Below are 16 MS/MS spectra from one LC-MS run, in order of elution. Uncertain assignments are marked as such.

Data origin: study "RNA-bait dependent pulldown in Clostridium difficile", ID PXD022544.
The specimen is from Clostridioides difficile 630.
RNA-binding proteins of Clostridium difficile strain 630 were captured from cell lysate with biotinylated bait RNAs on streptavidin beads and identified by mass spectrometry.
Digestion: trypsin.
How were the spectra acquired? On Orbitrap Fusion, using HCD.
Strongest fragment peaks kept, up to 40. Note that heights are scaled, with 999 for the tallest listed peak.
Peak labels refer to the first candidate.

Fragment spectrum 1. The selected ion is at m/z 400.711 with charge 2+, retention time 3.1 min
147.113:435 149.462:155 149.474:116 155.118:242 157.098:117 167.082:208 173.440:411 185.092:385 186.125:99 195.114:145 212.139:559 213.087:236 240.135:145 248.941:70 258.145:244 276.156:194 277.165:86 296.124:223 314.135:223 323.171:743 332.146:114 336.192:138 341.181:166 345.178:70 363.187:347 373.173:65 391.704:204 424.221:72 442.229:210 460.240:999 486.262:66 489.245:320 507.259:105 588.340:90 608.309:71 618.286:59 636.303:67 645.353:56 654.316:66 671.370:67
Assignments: -
Match: unidentified
Measured neutral mass: 799.407 Da

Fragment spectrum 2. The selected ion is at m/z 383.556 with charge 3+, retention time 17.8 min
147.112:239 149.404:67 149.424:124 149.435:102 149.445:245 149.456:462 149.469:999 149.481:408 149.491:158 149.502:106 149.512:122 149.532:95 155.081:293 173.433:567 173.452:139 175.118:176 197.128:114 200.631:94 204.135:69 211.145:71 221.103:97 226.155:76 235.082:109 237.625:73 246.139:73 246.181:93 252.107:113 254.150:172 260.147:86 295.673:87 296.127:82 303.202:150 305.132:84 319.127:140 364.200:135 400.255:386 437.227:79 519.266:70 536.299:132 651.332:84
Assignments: 147.112 y1; 246.181 y2; 303.202 y3; 400.255 y4; 200.631 y4^2; 252.107 b2; 437.227 b4; 536.299 b5; 235.082 b2-17; 519.266 b5-17; 254.150 int(VPG)
Match: NHKGVNVPGVK [high, 98%]
Theoretical neutral mass: 1147.6462 Da
Share of listed intensity explained: 23%
Cleavages seen: 7 of 10
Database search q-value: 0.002
Protein match: Pyruvate kinase (pyk, Q180P2)
Species: Clostridioides difficile
Measured neutral mass: 1147.646 Da
Residues the ladder does not order: N1-H2, K3-G4, N6-V7

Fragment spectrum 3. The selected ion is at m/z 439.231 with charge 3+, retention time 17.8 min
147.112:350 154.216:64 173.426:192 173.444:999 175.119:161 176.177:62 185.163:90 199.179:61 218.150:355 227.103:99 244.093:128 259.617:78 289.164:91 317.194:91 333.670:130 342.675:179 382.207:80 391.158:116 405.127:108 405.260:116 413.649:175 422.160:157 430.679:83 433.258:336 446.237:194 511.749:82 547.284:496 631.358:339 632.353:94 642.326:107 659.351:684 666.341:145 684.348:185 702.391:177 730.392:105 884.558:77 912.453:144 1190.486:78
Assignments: 175.119 y1; 317.194 y3; 446.237 y4; 547.284 y5; 684.348 y6; 342.675 y6^2; 912.453 y8; 333.670 y6-18^2
Match: KFQDIHTEAAR [high, 98%]
Theoretical neutral mass: 1314.6680 Da
Share of listed intensity explained: 22%
Cleavages seen: 6 of 10
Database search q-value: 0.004
Protein match: DNA primase (dnaG, Q18BX2)
Species: Clostridioides difficile
Measured neutral mass: 1314.671 Da
Residues the ladder does not order: K1-Q3, D4-I5

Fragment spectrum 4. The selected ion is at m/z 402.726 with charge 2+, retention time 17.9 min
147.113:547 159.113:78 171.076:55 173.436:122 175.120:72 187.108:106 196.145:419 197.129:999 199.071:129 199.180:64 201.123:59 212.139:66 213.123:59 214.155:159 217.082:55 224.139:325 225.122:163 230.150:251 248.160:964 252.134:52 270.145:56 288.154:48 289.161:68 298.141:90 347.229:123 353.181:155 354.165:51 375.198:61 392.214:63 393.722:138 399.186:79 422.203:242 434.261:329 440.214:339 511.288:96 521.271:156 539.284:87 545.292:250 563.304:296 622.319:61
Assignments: 147.113 y1; 248.160 y2; 347.229 y3; 434.261 y4; 563.304 y5; 230.150 y2-18; 545.292 y5-18; 224.139 b2-18; 225.122 b2-17; 353.181 b3-18; 354.165 b3-17; 440.214 b4-18; 539.284 b5-18; 214.155 a2; 393.722 parent-18^2; 159.113 int(SV-28); 187.108 int(SV); 199.071 int(ES-18); 201.123 int(VT); 217.082 int(ES); 270.145 int(SVT-18); 288.154 int(SVT)
Match: QLESVTK [fairly high, 95%]
Theoretical neutral mass: 803.4389 Da
Share of listed intensity explained: 63%
Cleavages seen: 5 of 6
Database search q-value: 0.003
Protein match: Cell wall binding protein cwp2 (cwp2, Q183M5)
Species: Clostridioides difficile
Measured neutral mass: 803.437 Da
Residues the ladder does not order: Q1-L2

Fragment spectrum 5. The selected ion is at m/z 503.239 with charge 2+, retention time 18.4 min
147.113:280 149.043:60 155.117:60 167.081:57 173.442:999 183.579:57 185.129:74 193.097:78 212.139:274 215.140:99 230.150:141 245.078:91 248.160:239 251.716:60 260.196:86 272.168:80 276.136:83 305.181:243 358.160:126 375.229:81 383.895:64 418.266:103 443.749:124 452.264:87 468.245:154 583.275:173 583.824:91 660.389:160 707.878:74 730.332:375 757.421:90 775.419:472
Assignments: 147.113 y1; 248.160 y2; 468.245 y4; 583.275 y5; 730.332 y6; 276.136 b2; 230.150 y2-18; 212.139 b2-64
Match: M(ox)KFDGYTK [fairly high, 90%]
Theoretical neutral mass: 1004.4637 Da
Share of listed intensity explained: 33%
Cleavages seen: 5 of 7
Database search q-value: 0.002
Protein match: DNA topoisomerase 1 (topA, Q18BD6)
Species: Clostridioides difficile
Measured neutral mass: 1004.463 Da
Residues the ladder does not order: M1-K2, G5-Y6
Looks chimeric with: TKDEIIGTK, charge 2, m/z 502.79; its peaks: 305.181 y3; 418.266 y4; 660.389 y6; 775.419 y7

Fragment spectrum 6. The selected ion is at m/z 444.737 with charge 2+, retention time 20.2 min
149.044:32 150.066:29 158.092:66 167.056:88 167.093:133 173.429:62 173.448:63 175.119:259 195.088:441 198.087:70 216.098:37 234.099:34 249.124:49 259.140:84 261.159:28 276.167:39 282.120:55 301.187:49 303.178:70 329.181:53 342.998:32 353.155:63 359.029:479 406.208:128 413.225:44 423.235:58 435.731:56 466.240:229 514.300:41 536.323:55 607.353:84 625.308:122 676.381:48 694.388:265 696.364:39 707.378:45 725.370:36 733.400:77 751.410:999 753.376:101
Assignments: -
Match: unassigned
Measured neutral mass: 887.459 Da

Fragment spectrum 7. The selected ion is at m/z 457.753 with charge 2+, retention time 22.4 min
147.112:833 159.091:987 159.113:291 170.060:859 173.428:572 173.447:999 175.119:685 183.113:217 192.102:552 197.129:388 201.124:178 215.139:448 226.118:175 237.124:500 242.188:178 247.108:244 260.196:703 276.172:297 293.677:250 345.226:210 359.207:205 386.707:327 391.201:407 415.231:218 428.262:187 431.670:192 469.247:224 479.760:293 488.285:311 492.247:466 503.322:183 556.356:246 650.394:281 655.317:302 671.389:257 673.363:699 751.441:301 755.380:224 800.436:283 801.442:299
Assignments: 147.112 y1; 260.196 y2; 503.322 y4; 650.394 y5; 751.441 y6; 655.317 b5; 242.188 y2-18; 247.108 b2-18; 237.124 a2; 391.201 int(FKD); 492.247 int(TFKD)
Match: YTFKDIK [fairly high, 85%]; else anything else [very low, 15%]
Theoretical neutral mass: 913.4909 Da
Share of listed intensity explained: 28%
Cleavages seen: 5 of 6
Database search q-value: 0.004
Measured neutral mass: 913.491 Da
Residues the ladder does not order: K4-D5

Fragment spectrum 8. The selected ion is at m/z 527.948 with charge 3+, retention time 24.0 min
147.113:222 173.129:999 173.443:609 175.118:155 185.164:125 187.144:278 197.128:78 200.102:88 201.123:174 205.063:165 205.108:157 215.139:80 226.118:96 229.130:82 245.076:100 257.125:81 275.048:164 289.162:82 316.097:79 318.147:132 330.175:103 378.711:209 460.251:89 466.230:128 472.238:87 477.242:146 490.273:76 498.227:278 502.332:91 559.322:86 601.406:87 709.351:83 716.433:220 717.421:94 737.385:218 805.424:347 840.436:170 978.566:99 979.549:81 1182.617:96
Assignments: 147.113 y1; 502.332 y4; 601.406 y5; 716.433 y6; 978.566 y8; 1182.617 y10; 201.123 b2; 709.351 b13-18^2; 173.129 a2; 257.125 int(AQG)
Match: SIAQGM(ox)YVDVNKIK [fairly high, 95%]
Theoretical neutral mass: 1580.8232 Da
Share of listed intensity explained: 32%
Cleavages seen: 7 of 13
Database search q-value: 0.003
Protein match: Diguanylate kinase signaling protein (CD630_14210, Q18BU3)
Species: Clostridioides difficile
Measured neutral mass: 1580.822 Da
Residues the ladder does not order: S1-I2, A3-Q4, G5-M6, Y7-V8, N11-I13

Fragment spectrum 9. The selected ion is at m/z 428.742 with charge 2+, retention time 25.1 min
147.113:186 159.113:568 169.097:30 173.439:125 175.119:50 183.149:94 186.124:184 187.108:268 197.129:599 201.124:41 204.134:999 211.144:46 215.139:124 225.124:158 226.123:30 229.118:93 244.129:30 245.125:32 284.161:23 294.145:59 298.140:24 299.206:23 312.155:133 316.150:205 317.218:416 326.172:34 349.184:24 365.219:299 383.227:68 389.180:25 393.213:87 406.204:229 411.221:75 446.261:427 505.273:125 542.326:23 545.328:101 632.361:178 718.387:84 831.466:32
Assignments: 147.113 y1; 204.134 y2; 317.218 y3; 545.328 y5; 312.155 b3; 186.124 y2-18; 187.108 y2-17; 299.206 y3-18; 294.145 b3-18; 284.161 a3
Match: (pyro)-QSIIDIGK [very low, 30%]; else (pyro)-QISIDIGK [very low, 25%]; else anything else [low, 45%]
Two adjacent residues could be the other way round.
Measured neutral mass: 855.469 Da

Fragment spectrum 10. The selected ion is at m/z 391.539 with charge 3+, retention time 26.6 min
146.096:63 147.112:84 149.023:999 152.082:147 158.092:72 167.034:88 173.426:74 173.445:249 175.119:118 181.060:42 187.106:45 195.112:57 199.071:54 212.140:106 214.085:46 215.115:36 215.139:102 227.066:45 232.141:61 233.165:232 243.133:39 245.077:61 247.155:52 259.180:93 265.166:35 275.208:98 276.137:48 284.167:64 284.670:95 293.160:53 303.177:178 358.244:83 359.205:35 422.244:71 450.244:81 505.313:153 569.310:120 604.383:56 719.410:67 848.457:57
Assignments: 147.112 y1; 275.208 y2; 422.244 y3; 569.310 y4; 358.244 y3-64; 505.313 y4-64; 604.383 y5-64; 719.410 y6-64; 848.457 y7-64; 233.165 a2
Match: FIEDVFM(ox)KK [medium, 70%]; else anything else [very low, 30%]
Measured neutral mass: 1171.595 Da

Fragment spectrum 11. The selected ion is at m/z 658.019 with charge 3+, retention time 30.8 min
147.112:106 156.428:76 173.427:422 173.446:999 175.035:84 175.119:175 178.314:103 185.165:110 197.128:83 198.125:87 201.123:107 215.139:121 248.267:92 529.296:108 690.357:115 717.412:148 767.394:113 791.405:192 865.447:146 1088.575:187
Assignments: -
Match: no reliable match
Measured neutral mass: 1971.035 Da

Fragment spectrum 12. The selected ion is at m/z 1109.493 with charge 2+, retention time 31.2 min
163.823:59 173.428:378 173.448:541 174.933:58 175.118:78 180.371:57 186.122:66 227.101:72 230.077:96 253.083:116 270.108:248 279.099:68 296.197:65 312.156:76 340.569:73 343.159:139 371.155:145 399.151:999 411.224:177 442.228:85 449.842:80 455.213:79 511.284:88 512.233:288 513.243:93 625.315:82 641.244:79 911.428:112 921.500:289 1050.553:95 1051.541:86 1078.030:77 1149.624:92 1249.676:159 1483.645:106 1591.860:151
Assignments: -
Match: no reliable match
Measured neutral mass: 2216.971 Da

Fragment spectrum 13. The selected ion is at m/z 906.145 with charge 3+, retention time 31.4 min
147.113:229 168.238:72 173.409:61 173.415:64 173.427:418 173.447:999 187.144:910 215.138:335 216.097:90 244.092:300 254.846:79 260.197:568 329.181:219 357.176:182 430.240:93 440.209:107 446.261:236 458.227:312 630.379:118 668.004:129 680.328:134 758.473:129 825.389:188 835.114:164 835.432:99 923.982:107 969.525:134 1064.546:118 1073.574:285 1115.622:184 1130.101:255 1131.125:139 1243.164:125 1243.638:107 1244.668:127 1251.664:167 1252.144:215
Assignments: -
Match: not identified
Measured neutral mass: 2715.413 Da

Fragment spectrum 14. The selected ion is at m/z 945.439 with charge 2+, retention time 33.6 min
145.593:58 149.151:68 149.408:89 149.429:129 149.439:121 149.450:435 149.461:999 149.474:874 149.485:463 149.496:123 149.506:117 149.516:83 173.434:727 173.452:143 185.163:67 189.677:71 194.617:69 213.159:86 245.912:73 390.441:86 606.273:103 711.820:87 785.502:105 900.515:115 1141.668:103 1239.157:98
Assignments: -
Match: unknown
Measured neutral mass: 1888.863 Da

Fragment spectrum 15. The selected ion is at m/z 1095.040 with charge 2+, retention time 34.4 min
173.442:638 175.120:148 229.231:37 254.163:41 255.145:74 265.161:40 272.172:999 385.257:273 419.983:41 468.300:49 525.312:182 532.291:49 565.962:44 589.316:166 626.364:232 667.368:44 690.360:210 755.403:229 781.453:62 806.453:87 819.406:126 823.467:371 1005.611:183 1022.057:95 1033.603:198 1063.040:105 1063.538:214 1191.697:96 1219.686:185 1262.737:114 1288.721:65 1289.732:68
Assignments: -
Match: unknown
Measured neutral mass: 2188.065 Da

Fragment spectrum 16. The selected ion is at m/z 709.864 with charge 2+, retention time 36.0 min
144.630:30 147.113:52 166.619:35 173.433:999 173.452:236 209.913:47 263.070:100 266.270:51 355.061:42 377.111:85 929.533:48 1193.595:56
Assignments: 147.113 y1; 929.533 y8; 263.070 b2; 377.111 b3
Match: M(ox)DNLLNELEALK [fairly high, 90%]
Theoretical neutral mass: 1417.7123 Da
Share of listed intensity explained: 16%
Cleavages seen: 4 of 11
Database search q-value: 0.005
Protein match: Isochorismatase (CD630_14010, Q18BR6)
Species: Clostridioides difficile
Measured neutral mass: 1417.713 Da
Residues the ladder does not order: M1-D2, L5-L11